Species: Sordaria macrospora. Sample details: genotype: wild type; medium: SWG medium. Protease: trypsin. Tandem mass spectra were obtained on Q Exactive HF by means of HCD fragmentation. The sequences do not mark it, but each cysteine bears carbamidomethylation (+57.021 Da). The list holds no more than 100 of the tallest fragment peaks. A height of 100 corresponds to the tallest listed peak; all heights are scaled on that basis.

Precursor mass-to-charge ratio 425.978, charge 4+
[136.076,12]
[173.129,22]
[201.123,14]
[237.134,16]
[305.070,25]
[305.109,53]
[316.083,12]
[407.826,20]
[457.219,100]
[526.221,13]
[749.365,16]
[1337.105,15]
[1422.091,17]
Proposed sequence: HVGYPVVTVTEKDEK
Estimated confidence: 60%
Other candidates: none
Fragment matches:
136.076 imm Y
173.129 internal-VT-CO
201.123 internal-VT
237.134 b2
457.219 b4
749.365 y6